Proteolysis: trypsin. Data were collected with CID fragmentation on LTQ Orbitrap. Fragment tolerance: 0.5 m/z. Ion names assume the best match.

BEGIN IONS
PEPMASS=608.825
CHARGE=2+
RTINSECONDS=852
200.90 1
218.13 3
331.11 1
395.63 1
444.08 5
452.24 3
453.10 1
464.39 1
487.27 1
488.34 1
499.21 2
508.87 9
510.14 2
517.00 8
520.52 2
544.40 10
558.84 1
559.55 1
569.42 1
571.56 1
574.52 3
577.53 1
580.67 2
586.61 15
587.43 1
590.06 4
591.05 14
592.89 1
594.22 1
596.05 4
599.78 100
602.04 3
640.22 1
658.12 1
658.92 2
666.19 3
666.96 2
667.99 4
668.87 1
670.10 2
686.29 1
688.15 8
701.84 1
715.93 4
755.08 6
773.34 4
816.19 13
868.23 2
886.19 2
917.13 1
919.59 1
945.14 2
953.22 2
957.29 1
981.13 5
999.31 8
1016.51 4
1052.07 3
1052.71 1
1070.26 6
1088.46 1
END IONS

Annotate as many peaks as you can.
218.13 (y2 +AK) | 444.08 (y4 +LI) | 688.15 (y6 +ED) | 816.19 (y7 +K) | 945.14 (y8 +E) | 1016.51 (y9 +A) | 508.87 (y9^2) | 544.40 (y10^2 +A) | 773.34 (b7) | 886.19 (b8 +L) | 1070.26 (b10 +IA) | 755.08 (b7-H2O) | 599.78 (p-H2O^2)

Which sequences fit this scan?
EAAEKEDLIAK
Assignment confidence: secure

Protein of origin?
trans-2-enoyl-CoA reductase (NAD(+)) (C8U37_11826, A0A2T5IEH6), residues 97 to 107.

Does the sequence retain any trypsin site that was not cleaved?
Yes, 1: after K5.